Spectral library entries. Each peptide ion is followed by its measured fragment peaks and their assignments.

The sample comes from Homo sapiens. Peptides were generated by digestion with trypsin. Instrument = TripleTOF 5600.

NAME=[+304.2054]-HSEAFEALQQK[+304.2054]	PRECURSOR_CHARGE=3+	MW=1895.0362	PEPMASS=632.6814
m/e | relative abundance % | assignment
:--- | :--- | :---
110.074 | 15 | H immonium
136.072 | 17 | 
141.097 | 23 | 
143.101 | 53 | 
145.108 | 41 | 
147.109 | 26 | 
149.115 | 13 | 
157.095 | 19 | 
158.085 | 23 | 
159.105 | 17 | 
160.086 | 13 | 
161.111 | 15 | 
163.114 | 13 | 
166.104 | 15 | 
185.126 | 17 | 
201.183 | 100 | 
203.184 | 26 | 
205.193 | 19 | 
215.127 | 11 | 
219.195 | 53 | 
221.197 | 17 | 
240.098 | 11 | 
242.154 | 13 | 
265.159 | 15 | b2^2
270.111 | 13 | 
303.181 | 11 | 
305.207 | 30 | 
323.219 | 13 | 
329.680 | 13 | b3^2
345.179 | 13 | 
348.163 | 15 | 
374.235 | 15 | 
388.276 | 11 | 
404.268 | 15 | 
424.728 | 16 | 
434.250 | 13 | 
442.263 | 23 | b1
451.309 | 87 | 
452.321 | 15 | 
503.251 | 21 | b6^2
529.309 | 11 | b2
533.330 | 11 | 
538.347 | 13 | 
538.764 | 30 | b7^2
539.284 | 11 | 
548.378 | 18 | 
561.346 | 19 | 
562.352 | 47 | y2-NH3
579.376 | 37 | y2
645.384 | 11 | 
658.349 | 21 | b3
689.399 | 13 | 
690.398 | 25 | y3-NH3
707.428 | 19 | y3
717.340 | 43 | 
723.427 | 11 | 
729.375 | 26 | 
729.389 | 30 | b4
761.459 | 6 | 
793.397 | 6 | 
795.471 | 6 | 
797.444 | 3 | 
820.534 | 7 | y4
874.506 | 6 | 
874.560 | 5 | 
875.446 | 6 | 
876.460 | 10 | b5
960.502 | 6 | 
1005.496 | 13 | b6
1020.555 | 4 | 
1047.509 | 4 | 
1071.660 | 4 | 
1076.538 | 23 | b7
1077.490 | 6 | 
1101.615 | 4 | 
1103.555 | 4 | 
1122.586 | 4 | 
1153.568 | 6 | 
1168.591 | 4 | 
1189.671 | 4 | 
1190.645 | 4 | 
1224.679 | 4 | 
1286.681 | 4 | 
1317.721 | 4 | 
1359.773 | 4 | 
1427.745 | 2 | b10-H2O
1427.822 | 4 | 
1589.972 | 4 | 
1592.872 | 7 | 
Match confidence: high

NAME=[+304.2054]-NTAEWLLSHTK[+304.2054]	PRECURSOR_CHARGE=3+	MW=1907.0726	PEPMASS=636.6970
m/e | relative abundance % | assignment
:--- | :--- | :---
102.060 | 9 | 
110.072 | 60 | H immonium
130.065 | 8 | 
132.083 | 8 | 
133.086 | 15 | 
136.078 | 8 | 
139.084 | 6 | 
141.094 | 12 | 
143.105 | 31 | 
145.107 | 31 | 
147.107 | 7 | 
153.110 | 6 | 
157.097 | 10 | 
159.093 | 85 | W immonium
161.109 | 13 | 
163.110 | 9 | 
175.120 | 9 | 
187.083 | 5 | 
201.184 | 70 | 
203.185 | 25 | 
205.191 | 10 | 
215.131 | 6 | 
216.099 | 7 | 
219.195 | 31 | 
221.195 | 14 | 
225.098 | 15 | internal-SH
226.112 | 6 | 
239.117 | 6 | 
243.137 | 4 | 
251.151 | 4 | 
258.109 | 4 | 
259.095 | 5 | 
283.145 | 4 | 
288.206 | 6 | 
304.208 | 5 | 
305.209 | 24 | whole tag
323.226 | 6 | 
336.216 | 8 | 
338.176 | 7 | 
345.219 | 9 | y3^2
362.228 | 6 | 
386.224 | 4 | 
391.276 | 4 | 
405.230 | 4 | 
418.285 | 12 | 
419.255 | 29 | b1
434.259 | 12 | 
440.282 | 17 | 
445.273 | 5 | y5^2
450.315 | 5 | 
451.317 | 75 | y1
492.303 | 6 | a2
502.307 | 7 | 
518.309 | 5 | 
520.303 | 19 | b2
534.355 | 8 | y2-H2O
547.333 | 5 | 
552.361 | 47 | y2
563.332 | 8 | 
564.412 | 6 | 
591.333 | 18 | b3
630.690 | 5 | prec-H2O^3
646.401 | 10 | 
665.341 | 10 | 
671.409 | 5 | y3-H2O
689.420 | 20 | y3
690.438 | 6 | 
692.369 | 13 | 
693.341 | 35 | 
695.386 | 7 | 
699.396 | 4 | 
720.380 | 100 | b4
751.443 | 6 | 
772.352 | 4 | 
776.456 | 30 | y4
777.422 | 11 | 
784.461 | 5 | 
802.452 | 7 | 
802.971 | 5 | 
863.493 | 7 | 
878.481 | 11 | 
889.539 | 15 | y5
890.453 | 7 | 
890.513 | 5 | 
905.475 | 4 | 
906.458 | 51 | b5
987.496 | 4 | 
1002.610 | 4 | y6
1019.545 | 24 | b6
1020.527 | 8 | 
1022.472 | 4 | 
1023.513 | 4 | 
1055.658 | 6 | 
1132.639 | 6 | b7
1191.677 | 4 | 
1201.645 | 4 | b8-H2O
1202.683 | 5 | 
1219.653 | 4 | b8
1220.652 | 6 | 
1908.082 | 34 | prec
Match confidence: very high

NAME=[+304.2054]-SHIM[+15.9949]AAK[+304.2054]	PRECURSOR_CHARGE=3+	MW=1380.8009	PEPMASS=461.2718
m/e | relative abundance % | assignment
:--- | :--- | :---
110.071 | 62 | H immonium
112.088 | 6 | 
128.061 | 6 | 
129.103 | 6 | 
130.076 | 10 | 
139.087 | 11 | 
141.096 | 25 | 
143.102 | 36 | 
144.112 | 5 | 
145.103 | 34 | 
147.109 | 31 | 
149.117 | 15 | 
153.109 | 10 | 
157.097 | 17 | 
158.083 | 36 | 
159.102 | 29 | 
160.088 | 31 | 
161.111 | 18 | 
162.093 | 30 | 
163.101 | 39 | 
165.120 | 6 | 
166.103 | 9 | 
175.120 | 15 | 
179.088 | 5 | 
180.102 | 10 | 
181.100 | 5 | 
185.082 | 9 | 
186.095 | 4 | 
188.111 | 4 | 
188.154 | 4 | 
191.085 | 7 | 
197.103 | 6 | 
197.129 | 6 | 
201.182 | 100 | 
203.182 | 31 | 
205.191 | 15 | 
215.119 | 6 | 
219.078 | 5 | 
219.193 | 42 | 
221.093 | 4 | 
221.188 | 39 | 
223.077 | 4 | 
223.199 | 9 | 
228.127 | 9 | 
233.126 | 5 | 
241.133 | 5 | 
251.154 | 22 | 
261.129 | 8 | 
265.153 | 22 | b2^2
266.993 | 5 | 
281.051 | 8 | 
304.171 | 6 | 
304.225 | 13 | 
305.212 | 30 | whole tag
306.206 | 5 | 
319.221 | 6 | 
321.205 | 6 | 
323.219 | 9 | 
341.018 | 14 | 
341.212 | 4 | 
362.226 | 11 | 
363.208 | 7 | 
364.231 | 5 | 
374.230 | 47 | 
375.221 | 9 | 
376.231 | 6 | 
388.272 | 8 | 
391.256 | 4 | 
392.241 | 53 | b1
395.227 | 14 | 
404.244 | 4 | 
420.238 | 5 | 
433.305 | 4 | y1-H2O
434.270 | 5 | 
451.315 | 65 | y1
483.295 | 5 | 
483.302 | 11 | 
501.309 | 15 | a2
505.291 | 6 | 
511.287 | 24 | 
511.293 | 8 | b2-H2O
522.349 | 24 | y2
528.299 | 4 | 
529.304 | 60 | b2
532.281 | 5 | 
539.359 | 5 | 
548.372 | 16 | 
593.389 | 30 | y3
595.393 | 4 | 
614.391 | 4 | a3
642.380 | 9 | 
642.385 | 5 | b3
645.426 | 15 | 
676.421 | 22 | y4-CH4SO
737.513 | 16 | 
737.536 | 4 | 
740.411 | 9 | y4
775.459 | 4 | 
1317.788 | 5 | 
1381.802 | 44 | prec
Match confidence: very high

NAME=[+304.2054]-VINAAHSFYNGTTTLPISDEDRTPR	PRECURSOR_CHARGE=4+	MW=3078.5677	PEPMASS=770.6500
m/e | relative abundance % | assignment
:--- | :--- | :---
110.072 | 100 | H immonium
112.092 | 8 | 
136.076 | 24 | Y immonium
141.099 | 10 | 
143.106 | 16 | 
145.100 | 20 | 
147.107 | 7 | 
159.107 | 7 | 
163.107 | 12 | 
172.075 | 6 | 
175.117 | 17 | y1
179.094 | 7 | 
183.153 | 17 | 
185.087 | 9 | 
201.186 | 44 | 
203.185 | 12 | 
205.189 | 11 | 
207.109 | 21 | 
219.197 | 22 | 
221.198 | 7 | 
225.104 | 8 | 
232.143 | 6 | 
265.168 | 6 | y4^2
272.176 | 14 | y2
273.116 | 6 | 
276.167 | 8 | 
295.178 | 6 | 
296.150 | 8 | 
298.168 | 8 | 
299.185 | 12 | 
305.214 | 18 | whole tag
361.184 | 6 | 
373.228 | 8 | 
376.281 | 12 | a1
387.206 | 9 | y6^2
404.281 | 63 | b1
413.198 | 10 | 
422.185 | 8 | 
451.318 | 22 | 
452.313 | 9 | 
456.279 | 5 | 
485.303 | 7 | 
487.291 | 6 | 
491.291 | 3 | 
499.292 | 15 | b7^2
499.780 | 7 | 
517.361 | 35 | b2
518.352 | 5 | 
522.361 | 7 | 
529.331 | 13 | y4
548.327 | 5 | 
563.831 | 5 | 
564.340 | 6 | 
593.802 | 3 | 
631.400 | 47 | b3
657.280 | 5 | 
671.260 | 15 | 
673.248 | 17 | 
674.456 | 8 | a4
702.442 | 53 | b4
711.368 | 5 | b10^2
713.389 | 7 | 
740.391 | 5 | 
745.495 | 10 | 
755.381 | 7 | y6-H2O
756.369 | 6 | y6-NH3
766.652 | 6 | 
772.459 | 5 | 
773.483 | 59 | b5
829.923 | 6 | y15^2
887.439 | 7 | 
897.345 | 4 | 
910.544 | 15 | b6
951.555 | 7 | 
958.403 | 9 | 
968.466 | 14 | y17^2
969.001 | 7 | 
969.442 | 6 | 
972.536 | 5 | 
979.565 | 37 | b7-H2O
1029.481 | 5 | 
1085.541 | 13 | y19^2
1086.029 | 18 | 
1125.578 | 7 | 
1126.559 | 5 | 
1144.639 | 6 | b8
1145.576 | 3 | b19-NH3^2
1167.528 | 3 | 
1168.543 | 16 | y10-NH3
1169.503 | 3 | 
1169.609 | 7 | 
1170.553 | 4 | 
1185.558 | 3 | 
1235.671 | 3 | 
1531.783 | 8 | 
1540.316 | 12 | 
1540.797 | 17 | 
1659.811 | 4 | 
1756.847 | 5 | 
2083.013 | 11 | y18
Match confidence: very high

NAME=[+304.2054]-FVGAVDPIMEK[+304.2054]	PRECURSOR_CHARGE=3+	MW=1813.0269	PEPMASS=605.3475
m/e | relative abundance % | assignment
:--- | :--- | :---
136.074 | 9 | 
143.100 | 19 | 
145.107 | 21 | 
147.108 | 19 | 
183.150 | 42 | internal-PI-CO
185.093 | 16 | 
196.064 | 14 | 
201.185 | 35 | 
203.184 | 35 | 
205.191 | 17 | 
211.145 | 18 | internal-PI
213.090 | 8 | 
215.107 | 11 | 
219.067 | 8 | 
219.195 | 41 | 
221.195 | 8 | 
223.203 | 16 | 
261.090 | 9 | internal-ME
305.209 | 28 | 
340.215 | 8 | 
343.165 | 13 | 
344.167 | 13 | 
362.182 | 8 | 
418.284 | 14 | 
424.287 | 17 | a1
450.305 | 8 | 
451.317 | 76 | y1
452.280 | 100 | b1
495.788 | 11 | 
523.344 | 9 | 
546.350 | 14 | 
551.350 | 26 | b2
560.867 | 8 | 
562.341 | 15 | 
579.366 | 11 | 
580.360 | 66 | y2
581.381 | 9 | 
608.374 | 73 | b3
651.411 | 22 | a4
677.398 | 11 | 
679.407 | 94 | b4
680.395 | 21 | 
682.335 | 6 | 
682.385 | 6 | 
711.399 | 88 | y3
712.415 | 9 | 
751.509 | 6 | 
759.480 | 5 | 
778.456 | 12 | 
778.511 | 10 | 
779.505 | 1 | 
795.479 | 5 | 
824.396 | 5 | 
824.461 | 3 | 
862.528 | 4 | 
892.505 | 8 | 
893.501 | 77 | b6
921.538 | 16 | y5
922.511 | 3 | 
979.587 | 4 | 
989.509 | 5 | 
1046.504 | 3 | 
1076.602 | 3 | 
1103.644 | 5 | b8
1148.586 | 3 | 
1251.589 | 2 | 
1301.798 | 2 | 
1323.514 | 2 | 
1445.718 | 2 | 
1557.863 | 2 | 
Match confidence: very high

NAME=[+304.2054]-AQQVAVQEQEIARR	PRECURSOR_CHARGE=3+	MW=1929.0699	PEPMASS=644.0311
m/e | relative abundance % | assignment
:--- | :--- | :---
101.078 | 23 | 
110.069 | 31 | 
136.077 | 23 | 
141.100 | 19 | 
143.102 | 58 | 
145.111 | 31 | 
147.109 | 39 | 
158.080 | 20 | 
161.120 | 23 | 
162.093 | 35 | 
163.111 | 35 | 
175.119 | 35 | y1
201.181 | 64 | 
203.096 | 19 | 
205.195 | 43 | 
219.191 | 31 | 
223.198 | 19 | 
228.146 | 20 | 
240.113 | 19 | 
299.168 | 15 | 
304.232 | 15 | 
305.206 | 30 | 
323.217 | 19 | 
348.260 | 19 | a1
376.248 | 48 | b1
383.244 | 12 | 
385.236 | 12 | y3-NH3
386.182 | 12 | 
387.258 | 12 | 
420.238 | 23 | 
434.249 | 20 | 
451.312 | 23 | 
498.228 | 12 | 
504.308 | 27 | b2
598.354 | 12 | 
616.328 | 12 | 
626.357 | 12 | 
632.375 | 55 | b3
638.363 | 23 | prec-NH3^3
638.682 | 12 | 
698.393 | 19 | 
731.436 | 27 | b4
767.415 | 12 | 
772.434 | 12 | y6
802.470 | 24 | b5
813.448 | 47 | 
813.966 | 31 | 
837.421 | 15 | 
891.467 | 12 | 
894.003 | 12 | 
967.560 | 8 | 
1013.520 | 12 | 
1029.570 | 12 | 
1088.535 | 8 | 
1111.562 | 13 | 
1139.631 | 8 | 
1142.656 | 8 | 
1146.653 | 8 | 
1165.561 | 8 | 
1182.660 | 8 | 
1469.763 | 12 | 
1591.771 | 4 | 
1928.056 | 15 | 
1931.071 | 100 | 
Match confidence: very high